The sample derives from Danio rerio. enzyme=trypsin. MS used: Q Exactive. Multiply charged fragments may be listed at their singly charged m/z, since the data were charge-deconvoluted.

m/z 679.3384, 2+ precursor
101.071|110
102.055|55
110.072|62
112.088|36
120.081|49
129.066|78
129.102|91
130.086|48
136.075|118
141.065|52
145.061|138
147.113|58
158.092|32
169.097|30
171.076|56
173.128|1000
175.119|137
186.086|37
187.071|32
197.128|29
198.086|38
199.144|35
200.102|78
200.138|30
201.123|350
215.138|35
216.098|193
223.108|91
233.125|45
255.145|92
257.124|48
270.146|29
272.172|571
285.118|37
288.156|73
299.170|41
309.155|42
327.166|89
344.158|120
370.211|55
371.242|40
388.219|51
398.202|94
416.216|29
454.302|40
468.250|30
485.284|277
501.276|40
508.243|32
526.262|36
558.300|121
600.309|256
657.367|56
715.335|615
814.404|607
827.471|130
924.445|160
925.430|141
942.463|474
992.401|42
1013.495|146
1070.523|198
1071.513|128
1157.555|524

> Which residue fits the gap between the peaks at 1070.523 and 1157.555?
That is a gap of 87.032, so it matches serine (S) (residue mass 87.032).

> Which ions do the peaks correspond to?
y1 +R at 175.119 | y2 +P at 272.172 | y3 +V at 371.242 | y4 +N at 485.284 | y5 +D at 600.309 | y6 +D at 715.335 | y7 +V at 814.404 | y8 +Q at 942.463 | y9 +A at 1013.495 | y10 +G at 1070.523 | y11 +S at 1157.555 | b2 +SL at 201.123 | b3 +S at 288.156 | b5 +GA at 416.216 | y1-NH3 at 158.092 | y2-NH3 at 255.145 | y4-NH3 at 468.250 | y8-H2O at 924.445 | y8-NH3 at 925.430 | b3-H2O at 270.146 | b4-H2O at 327.166 | b5-H2O at 398.202 | b6-H2O at 526.262 | a2 at 173.128 | a5 at 388.219 | GA internal at 129.066 | SG internal at 145.061 | VP internal at 197.128 | SGA-H2O internal at 198.086 | AQ internal at 200.102 | SGA internal at 216.098 | GAQ internal at 257.124 | AQV internal at 299.170 | SGAQ internal at 344.158 | immonium Q at 101.071 | immonium R-NH3 at 112.088

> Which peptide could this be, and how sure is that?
{"SLSGAQVDDNVPR": 0.99}